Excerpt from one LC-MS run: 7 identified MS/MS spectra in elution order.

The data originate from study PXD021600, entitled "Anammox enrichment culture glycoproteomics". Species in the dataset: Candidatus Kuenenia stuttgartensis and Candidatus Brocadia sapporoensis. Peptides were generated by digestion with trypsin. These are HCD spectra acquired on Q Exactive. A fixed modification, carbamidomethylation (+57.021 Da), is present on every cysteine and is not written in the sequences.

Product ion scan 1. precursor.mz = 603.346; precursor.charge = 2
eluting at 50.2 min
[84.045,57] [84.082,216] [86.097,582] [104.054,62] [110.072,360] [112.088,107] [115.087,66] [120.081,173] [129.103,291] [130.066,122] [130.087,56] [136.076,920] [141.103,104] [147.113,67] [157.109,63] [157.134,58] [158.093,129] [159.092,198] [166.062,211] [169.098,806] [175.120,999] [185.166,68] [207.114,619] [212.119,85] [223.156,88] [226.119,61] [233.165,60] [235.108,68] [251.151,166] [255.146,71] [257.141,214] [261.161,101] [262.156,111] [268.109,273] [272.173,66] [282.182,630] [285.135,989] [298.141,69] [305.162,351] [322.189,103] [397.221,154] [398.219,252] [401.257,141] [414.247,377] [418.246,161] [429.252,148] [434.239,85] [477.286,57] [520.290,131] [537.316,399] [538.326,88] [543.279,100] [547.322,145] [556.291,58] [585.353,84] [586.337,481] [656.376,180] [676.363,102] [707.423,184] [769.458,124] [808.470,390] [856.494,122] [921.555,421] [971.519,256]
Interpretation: FHLTGIPPAPR (prob. 99%)
Chemical formula: C57H88N16O13
Fragment assignments:
ion	m/z
y1	175.120
b2	285.135
imm L/I	86.097
y9	921.555
y5	537.316
y8	808.470
imm H	110.072
b3	398.219
a2	257.141
y7	707.423
imm F	120.081
y5-NH3	520.290
y1-NH3	158.093
imm R-NH3	112.088
y2-NH3	255.146
y2	272.173
y1-H2O	157.109
b5	556.291

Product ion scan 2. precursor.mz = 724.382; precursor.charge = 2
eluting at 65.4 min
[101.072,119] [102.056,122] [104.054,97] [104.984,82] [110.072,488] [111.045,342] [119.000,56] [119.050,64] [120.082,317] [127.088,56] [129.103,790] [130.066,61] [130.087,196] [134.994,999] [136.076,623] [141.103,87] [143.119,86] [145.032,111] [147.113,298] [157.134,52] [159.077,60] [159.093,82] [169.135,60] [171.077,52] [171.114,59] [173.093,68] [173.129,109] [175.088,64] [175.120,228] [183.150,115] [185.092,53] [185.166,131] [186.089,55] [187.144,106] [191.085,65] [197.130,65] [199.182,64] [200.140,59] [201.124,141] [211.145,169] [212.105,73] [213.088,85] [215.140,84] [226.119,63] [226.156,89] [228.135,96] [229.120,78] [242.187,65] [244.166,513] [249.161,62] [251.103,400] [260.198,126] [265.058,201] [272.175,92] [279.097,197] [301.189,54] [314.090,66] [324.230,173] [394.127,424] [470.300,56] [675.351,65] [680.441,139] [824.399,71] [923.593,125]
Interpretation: DYDMPIIIKDPK (prob. 90%)
Chemical formula: C66H106N14O20S
Fragment assignments:
ion	m/z
y1-H2O	129.103
imm Y	136.076
y2	244.166
b3	394.127
a2	251.103
y1	147.113
b2	279.097
y1-NH3	130.087
int PII	324.230
int PIIIKD	680.441
y8	923.593
imm M	104.054
y2-H2O	226.156
int IIKD	470.300

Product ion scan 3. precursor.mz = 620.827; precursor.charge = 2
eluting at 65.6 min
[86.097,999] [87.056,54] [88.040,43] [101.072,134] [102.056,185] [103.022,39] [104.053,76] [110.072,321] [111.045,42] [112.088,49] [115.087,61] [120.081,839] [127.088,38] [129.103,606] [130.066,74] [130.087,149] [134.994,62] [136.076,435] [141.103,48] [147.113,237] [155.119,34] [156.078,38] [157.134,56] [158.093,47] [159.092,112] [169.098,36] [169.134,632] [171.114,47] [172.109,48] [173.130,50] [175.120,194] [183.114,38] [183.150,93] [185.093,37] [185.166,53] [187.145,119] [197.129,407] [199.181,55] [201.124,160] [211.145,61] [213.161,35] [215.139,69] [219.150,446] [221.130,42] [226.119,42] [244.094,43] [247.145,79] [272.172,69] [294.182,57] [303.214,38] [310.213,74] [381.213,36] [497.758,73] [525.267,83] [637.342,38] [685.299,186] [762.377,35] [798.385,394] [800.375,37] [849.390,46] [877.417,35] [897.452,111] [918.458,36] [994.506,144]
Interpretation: FVPVLCGSSFK (prob. 99%)
Chemical formula: C58H89N13O15S
Fragment assignments:
ion	m/z
imm L/I	86.097
imm F	120.081
int VP-CO	169.134
y1-H2O	129.103
a2	219.150
int VP	197.129
y7	798.385
y1	147.113
y6	685.299
y1-NH3	130.087
y9	994.506
y8	897.452
y5	525.267
b2	247.145
int PVL	310.213
y9^2	497.758
y2	294.182
int VL-CO	185.166
y3	381.213
int VL	213.161

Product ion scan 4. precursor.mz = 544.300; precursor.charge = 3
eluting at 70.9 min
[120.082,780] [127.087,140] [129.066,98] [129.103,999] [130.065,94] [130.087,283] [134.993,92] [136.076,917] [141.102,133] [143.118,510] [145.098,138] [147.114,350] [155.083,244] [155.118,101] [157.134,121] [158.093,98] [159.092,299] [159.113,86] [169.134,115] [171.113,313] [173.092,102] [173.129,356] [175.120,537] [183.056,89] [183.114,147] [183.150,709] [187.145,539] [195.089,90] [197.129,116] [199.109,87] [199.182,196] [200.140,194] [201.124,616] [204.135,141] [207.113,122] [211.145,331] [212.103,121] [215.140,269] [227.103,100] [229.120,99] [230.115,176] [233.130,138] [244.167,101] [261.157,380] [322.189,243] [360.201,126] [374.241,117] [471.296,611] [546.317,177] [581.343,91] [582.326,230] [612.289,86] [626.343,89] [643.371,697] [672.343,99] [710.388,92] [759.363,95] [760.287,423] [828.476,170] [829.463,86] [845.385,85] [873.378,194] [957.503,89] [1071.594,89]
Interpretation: ATGPYSLITQQPLGGK (prob. 90%)
Chemical formula: C73H119N19O23
Fragment assignments:
ion	m/z
y1-H2O	129.103
imm Y	136.076
y5	471.296
y3	261.157
y1	147.114
y1-NH3	130.087
b2-H2O	155.083
y6-NH3	582.326
b3	230.115
y2	204.135
a2	145.098
b3-H2O	212.103
y4	374.241
b2	173.092
b7-H2O	672.343
y7-NH3	710.388

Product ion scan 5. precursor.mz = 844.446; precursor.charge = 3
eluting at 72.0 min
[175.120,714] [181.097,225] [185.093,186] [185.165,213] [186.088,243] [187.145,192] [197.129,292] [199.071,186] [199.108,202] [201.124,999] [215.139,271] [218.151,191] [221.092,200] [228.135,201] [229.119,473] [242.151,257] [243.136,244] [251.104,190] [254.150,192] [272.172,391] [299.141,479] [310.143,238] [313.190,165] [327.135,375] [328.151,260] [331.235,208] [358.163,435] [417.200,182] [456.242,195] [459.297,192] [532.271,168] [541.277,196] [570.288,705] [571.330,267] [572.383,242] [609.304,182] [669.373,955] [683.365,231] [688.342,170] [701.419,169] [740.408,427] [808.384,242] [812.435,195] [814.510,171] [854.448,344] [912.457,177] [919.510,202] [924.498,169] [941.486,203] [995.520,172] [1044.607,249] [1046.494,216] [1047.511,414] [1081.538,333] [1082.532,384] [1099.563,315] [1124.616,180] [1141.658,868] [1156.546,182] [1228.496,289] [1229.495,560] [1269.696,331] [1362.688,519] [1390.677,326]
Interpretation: RVNEAVANGTSYGAPTELEIQLAK (prob. 99%)
Chemical formula: C109H179N31O38
Fragment assignments:
ion	m/z
y2-NH3	201.124
b6	669.373
y10	1141.658
a14	1362.688
b7	740.408
b11-NH3	1082.532
b8	854.448
y21^2	1081.538
y12	1269.696
b14	1390.677
b11	1099.563
y10^2	571.330
int PTE	328.151
int AVA	242.151
y9	1044.607
y5	572.383
int PTE-H2O	310.143
int PTELEI	683.365
y3	331.235
b11-H2O^2	541.277
b9^2	456.242
y4	459.297
y2	218.151
y10-NH3	1124.616
y7	814.510
y6	701.419
int QLA	313.190

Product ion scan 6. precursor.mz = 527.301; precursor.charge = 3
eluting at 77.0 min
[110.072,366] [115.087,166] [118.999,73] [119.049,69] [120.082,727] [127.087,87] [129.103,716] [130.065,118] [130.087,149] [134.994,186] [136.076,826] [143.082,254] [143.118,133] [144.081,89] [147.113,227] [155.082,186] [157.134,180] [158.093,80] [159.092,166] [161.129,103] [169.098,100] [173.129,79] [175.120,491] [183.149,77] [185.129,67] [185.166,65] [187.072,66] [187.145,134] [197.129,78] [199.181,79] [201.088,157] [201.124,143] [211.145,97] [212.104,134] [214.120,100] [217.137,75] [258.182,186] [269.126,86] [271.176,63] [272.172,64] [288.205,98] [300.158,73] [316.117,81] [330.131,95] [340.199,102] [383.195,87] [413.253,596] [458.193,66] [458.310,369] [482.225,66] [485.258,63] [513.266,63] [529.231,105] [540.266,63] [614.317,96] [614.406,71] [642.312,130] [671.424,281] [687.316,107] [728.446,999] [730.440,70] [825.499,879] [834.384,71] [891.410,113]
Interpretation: AAAEEGILPGGGVGLIR (prob. 99%)
Chemical formula: C69H118N20O22
Fragment assignments:
ion	m/z
y8	728.446
y9	825.499
y9^2	413.253
y1	175.120
y4	458.310
y7	671.424
b2	143.082
a2	115.087
int PGG	212.104
b7	642.312
b6	529.231
b3	214.120
y2	288.205
a7	614.317
int AEE	330.131
int PGGG	269.126
int EEG	316.117
y1-NH3	158.093
int EGI	300.158
y6	614.406
y2-NH3	271.176

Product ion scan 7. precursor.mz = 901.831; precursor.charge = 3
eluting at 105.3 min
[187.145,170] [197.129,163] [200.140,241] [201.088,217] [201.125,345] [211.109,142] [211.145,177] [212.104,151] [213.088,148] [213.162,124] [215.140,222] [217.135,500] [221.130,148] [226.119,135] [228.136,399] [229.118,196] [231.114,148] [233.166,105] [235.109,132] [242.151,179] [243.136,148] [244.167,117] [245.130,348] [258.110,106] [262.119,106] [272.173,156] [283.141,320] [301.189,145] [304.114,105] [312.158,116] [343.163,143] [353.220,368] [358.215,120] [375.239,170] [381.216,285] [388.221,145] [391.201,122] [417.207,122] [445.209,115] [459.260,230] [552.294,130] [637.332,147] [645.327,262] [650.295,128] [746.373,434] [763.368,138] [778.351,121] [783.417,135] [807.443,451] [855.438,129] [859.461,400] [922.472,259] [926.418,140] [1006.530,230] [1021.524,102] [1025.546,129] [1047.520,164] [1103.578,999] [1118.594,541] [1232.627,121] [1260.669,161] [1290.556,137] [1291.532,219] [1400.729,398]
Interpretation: AKIELSTTLSTDINLPFLTADASGPK (prob. 90%)
Chemical formula: C120H199N29O41
Fragment assignments:
ion	m/z
y11	1103.578
y8	746.373
y9	859.461
y7	645.327
b2	200.140
y10	1006.530
y5	459.260
b12	1260.669
y5-H2O^2	221.130
y4	388.221
y3	301.189
int DIN	343.163
y11^2	552.294
int LPF	358.215
y2	244.167
int ADA	258.110
int STD	304.114